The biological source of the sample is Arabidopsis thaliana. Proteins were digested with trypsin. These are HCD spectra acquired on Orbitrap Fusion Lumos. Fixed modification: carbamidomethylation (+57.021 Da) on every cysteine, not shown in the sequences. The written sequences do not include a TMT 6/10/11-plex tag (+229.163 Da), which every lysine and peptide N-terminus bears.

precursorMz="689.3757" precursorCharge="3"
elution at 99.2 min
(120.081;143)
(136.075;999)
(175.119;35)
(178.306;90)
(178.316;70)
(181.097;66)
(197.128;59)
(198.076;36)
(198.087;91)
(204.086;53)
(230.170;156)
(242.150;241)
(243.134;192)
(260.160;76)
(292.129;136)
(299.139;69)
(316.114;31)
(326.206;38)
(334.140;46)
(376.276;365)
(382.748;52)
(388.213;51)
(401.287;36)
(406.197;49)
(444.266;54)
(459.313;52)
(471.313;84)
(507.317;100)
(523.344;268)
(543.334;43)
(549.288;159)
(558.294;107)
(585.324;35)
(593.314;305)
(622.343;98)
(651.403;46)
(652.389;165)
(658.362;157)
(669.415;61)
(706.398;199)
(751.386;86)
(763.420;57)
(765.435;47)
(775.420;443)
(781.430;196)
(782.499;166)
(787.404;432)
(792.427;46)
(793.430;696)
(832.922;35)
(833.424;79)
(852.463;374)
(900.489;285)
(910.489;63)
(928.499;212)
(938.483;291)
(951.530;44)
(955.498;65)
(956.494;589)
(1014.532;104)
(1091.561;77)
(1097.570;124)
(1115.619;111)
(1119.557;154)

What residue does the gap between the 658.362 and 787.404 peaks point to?
For a gap of 129.042, the match is glutamate (E), with residue mass 129.043.

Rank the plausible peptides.
VDVDELNTVAEEFK (99%)

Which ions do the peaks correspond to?
| m/z | ion |
|---|---|
| 120.081 | Imm-F |
| 230.170 | tag ion |
| 376.276 | y1+ |
| 444.266 | b2+ |
| 523.344 | y2+ |
| 543.334 | b3+ |
| 652.389 | y3+ |
| 658.362 | b4+ |
| 763.420 | y4-H2O+ |
| 781.430 | y4+ |
| 787.404 | b5+ |
| 852.463 | y5+ |
| 900.489 | b6+ |
| 951.530 | y6+ |
| 1014.532 | b7+ |
| 1097.570 | b8-H2O+ |

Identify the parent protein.
Thioredoxin H3 (TRX3, Q42403), residues 64 to 77.

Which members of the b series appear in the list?
b2, b3, b4, b5, b6 and b7.